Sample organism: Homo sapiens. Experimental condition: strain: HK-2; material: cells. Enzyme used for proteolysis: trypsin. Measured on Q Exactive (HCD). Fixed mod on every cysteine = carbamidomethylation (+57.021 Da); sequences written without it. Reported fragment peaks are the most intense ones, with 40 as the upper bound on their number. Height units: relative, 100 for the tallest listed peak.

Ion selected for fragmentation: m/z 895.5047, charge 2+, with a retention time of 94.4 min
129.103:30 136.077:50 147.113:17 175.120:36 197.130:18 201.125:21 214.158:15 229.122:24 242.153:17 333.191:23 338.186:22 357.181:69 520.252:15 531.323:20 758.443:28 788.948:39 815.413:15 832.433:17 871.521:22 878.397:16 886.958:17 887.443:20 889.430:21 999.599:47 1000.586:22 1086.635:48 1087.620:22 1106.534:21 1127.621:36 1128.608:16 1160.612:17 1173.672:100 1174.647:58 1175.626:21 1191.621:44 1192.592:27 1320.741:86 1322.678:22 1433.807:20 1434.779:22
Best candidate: VEQLFSSGAIQVVVASR 99%
Formula: C79H132N22O25; Monoisotopic mass: 1788.9734 Da; Mass error: +12.0 ppm; Bond coverage: 12 of 16; From protein: U5 small nuclear ribonucleoprotein 200 kDa helicase (SNRNP200, O75643); Position in protein: 1632-1648; Neutral mass: 1788.995 Da; Peptide ends: one end was not made by the enzyme; Stretches of unproven order: V1-E2, G8-A9, A15-S16
What each peak is: 175.120 [y1] | 201.125 [a2] | 214.158 [QL-CO internal] | 229.122 [b2] | 242.153 [QL internal] | 333.191 [y3] | 357.181 [b3] | 531.323 [y5] | 758.443 [y7] | 871.521 [y8] | 999.599 [y10] | 1086.635 [y11] | 1160.612 [b11] | 1173.672 [y12] | 1320.741 [y13] | 1433.807 [y14]